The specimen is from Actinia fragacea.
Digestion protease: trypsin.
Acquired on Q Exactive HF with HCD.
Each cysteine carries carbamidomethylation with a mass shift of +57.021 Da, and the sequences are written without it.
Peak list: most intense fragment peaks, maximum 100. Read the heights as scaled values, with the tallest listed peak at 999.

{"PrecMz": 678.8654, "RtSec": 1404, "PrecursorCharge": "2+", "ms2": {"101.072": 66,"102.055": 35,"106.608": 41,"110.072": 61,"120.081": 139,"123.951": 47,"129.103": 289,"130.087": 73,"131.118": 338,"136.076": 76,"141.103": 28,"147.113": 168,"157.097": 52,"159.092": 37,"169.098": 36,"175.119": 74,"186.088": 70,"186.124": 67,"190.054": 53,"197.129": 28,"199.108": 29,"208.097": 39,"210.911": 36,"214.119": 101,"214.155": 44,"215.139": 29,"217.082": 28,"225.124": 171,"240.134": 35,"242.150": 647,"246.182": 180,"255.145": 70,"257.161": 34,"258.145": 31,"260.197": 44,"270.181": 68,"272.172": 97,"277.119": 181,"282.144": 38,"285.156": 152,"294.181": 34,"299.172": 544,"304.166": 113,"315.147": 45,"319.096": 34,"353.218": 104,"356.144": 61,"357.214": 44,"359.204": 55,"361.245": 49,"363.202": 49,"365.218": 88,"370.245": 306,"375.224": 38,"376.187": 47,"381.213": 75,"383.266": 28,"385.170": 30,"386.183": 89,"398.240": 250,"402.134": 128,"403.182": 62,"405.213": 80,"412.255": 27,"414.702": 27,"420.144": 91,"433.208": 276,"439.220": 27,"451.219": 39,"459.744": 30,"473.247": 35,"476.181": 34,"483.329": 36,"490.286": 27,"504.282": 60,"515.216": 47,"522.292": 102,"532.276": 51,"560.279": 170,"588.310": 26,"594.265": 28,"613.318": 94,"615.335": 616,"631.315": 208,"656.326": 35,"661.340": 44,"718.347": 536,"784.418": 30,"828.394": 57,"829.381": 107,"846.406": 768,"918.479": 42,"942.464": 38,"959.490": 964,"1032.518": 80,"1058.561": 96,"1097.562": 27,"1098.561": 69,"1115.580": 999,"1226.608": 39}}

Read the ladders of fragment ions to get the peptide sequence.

Precursor: m/z 678.8654; charge: 2+; neutral mass: 1355.716 Da.

y ions, from the C-terminus, starting at water plus a proton (19.018):
y1 175.119: +156.101 = R
y2 272.172: +97.053 = P
y3 359.204: +87.032 = S
y4 473.247: +114.043 = N
y5 560.279: +87.032 = S
y6 631.315: +71.036 = A
y7 718.347: +87.032 = S
y8 846.406: +128.059 = Q
y9 959.490: +113.084 = L/I
y10 1058.561: +99.071 = V
y11 1115.580: +57.019 = G
Subtract the last y ion from the whole peptide (MH+): 241.14 = perhaps L/I + Q (order unknown)

The b series is read from the N-terminus and starts from a proton (1.007):
b2 242.150: +241.143 = perhaps L/I + Q (order unknown)
b3 299.172: +57.022 = G
b4 398.240: +99.068 = V

Sequence with mass gaps: (241.143 Da)GVLQSASNSPR. Mass does not tell L from I, so L stands for either.

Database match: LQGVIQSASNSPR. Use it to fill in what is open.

241.143 = LQ (calculated 241.143)
The whole peptide comes to 1355.716 Da, against 1355.716 measured.

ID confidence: 99%
What each peak is: imm Q 101.07; internal-GV-CO 129.10; internal-GV 157.10; y1 175.12; internal-QG 186.09; a2 214.16; b2-NH3 225.12; b2 242.15; y2-NH3 255.15; internal-GVI 270.18; y2 272.17; b3-NH3 282.14; internal-QGV 285.16; b3 299.17; y3 359.20; a4 370.25; b4-NH3 381.21; b4 398.24; y8-H2O 2+ 414.70; y4 473.25; y5 560.28; y6 631.32; y7 718.35; y8-H2O 828.39; y8-NH3 829.38; y8 846.41; y9-NH3 942.46; y9 959.49; y10 1058.56; y11-H2O 1097.56; y11-NH3 1098.56; y11 1115.58; y12-NH3 1226.61